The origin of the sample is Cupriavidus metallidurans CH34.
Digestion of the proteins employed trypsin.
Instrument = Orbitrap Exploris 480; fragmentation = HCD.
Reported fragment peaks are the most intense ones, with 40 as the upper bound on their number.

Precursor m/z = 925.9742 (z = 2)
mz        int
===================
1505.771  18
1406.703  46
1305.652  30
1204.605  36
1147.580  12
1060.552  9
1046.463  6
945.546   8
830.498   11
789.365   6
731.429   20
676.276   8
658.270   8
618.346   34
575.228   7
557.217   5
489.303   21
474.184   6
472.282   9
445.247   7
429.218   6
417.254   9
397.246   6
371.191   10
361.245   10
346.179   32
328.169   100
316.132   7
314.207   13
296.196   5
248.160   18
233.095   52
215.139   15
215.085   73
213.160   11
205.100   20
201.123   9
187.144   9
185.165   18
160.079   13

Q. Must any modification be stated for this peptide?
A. Nope.

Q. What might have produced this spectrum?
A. MTIVTTGSDDVIEQITK
ID confidence: almost certain, 99%

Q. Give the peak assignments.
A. 328.169 b3-H2O, 215.085 b2-H2O, 233.095 b2, 1406.703 y13, 1204.605 y11, 618.346 y5, 346.179 b3, 1305.652 y12, 489.303 y4, 731.429 y6, 205.100 a2, 185.165 internal IV-CO, 1505.771 y14, 248.160 y2, 215.139 internal TI, 314.207 internal TIV, 1147.580 y10, 830.498 y7, 213.160 internal IV, 361.245 y3, 371.191 internal IEQ, 1060.552 y9, 187.144 internal TI-CO, 201.123 internal VT, 417.254 a4, 445.247 b4, 296.196 internal TIV-H2O